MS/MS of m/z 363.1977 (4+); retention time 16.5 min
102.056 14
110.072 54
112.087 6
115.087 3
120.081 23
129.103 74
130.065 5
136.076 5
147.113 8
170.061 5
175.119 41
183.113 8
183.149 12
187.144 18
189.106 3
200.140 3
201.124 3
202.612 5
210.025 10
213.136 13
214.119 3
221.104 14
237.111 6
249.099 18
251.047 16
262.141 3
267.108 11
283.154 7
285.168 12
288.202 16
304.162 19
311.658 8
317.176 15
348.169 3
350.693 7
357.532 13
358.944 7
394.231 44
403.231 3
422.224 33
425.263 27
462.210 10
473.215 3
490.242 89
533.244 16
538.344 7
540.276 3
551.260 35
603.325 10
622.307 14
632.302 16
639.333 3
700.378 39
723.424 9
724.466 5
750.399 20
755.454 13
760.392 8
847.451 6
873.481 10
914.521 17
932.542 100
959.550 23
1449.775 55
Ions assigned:
| m/z | ion |
|---|---|
| 175.12 | y1 |
| 304.16 | y2 |
| 490.24 | y3 |
| 603.33 | y4 |
| 700.38 | y5 |
| 350.69 | y5^2+ |
| 285.17 | b2 |
| 422.22 | b3 |
| 622.31 | b5 |
| 311.66 | b5^2+ |
| 750.40 | b6 |
| 847.45 | b7 |
| 283.15 | b7^3+ |
| 473.22 | y3-17 |
| 237.11 | y3-17^2+ |
| 202.61 | b3-18^2+ |
| 394.23 | a3 |
| 358.94 | parent-17^4+ |
| 1449.78 | parent |
| 200.14 | int AK |
| 249.10 | int HE-18 |
| 267.11 | int HE |
| 102.06 | immonium E |
| 110.07 | immonium H |
| 112.09 | immonium R-17 |
ID: RQHEAKPIWER (high, 99%)
PTMs: none; Chemical formula: C64H100N22O17; Share of listed intensity explained: 48%

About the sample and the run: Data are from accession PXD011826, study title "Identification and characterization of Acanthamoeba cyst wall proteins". This one is from Acanthamoeba castellanii str. Neff. Conditions of this sample: strain: Neff; material: purified mature cyst walls. Cleavage enzyme: trypsin.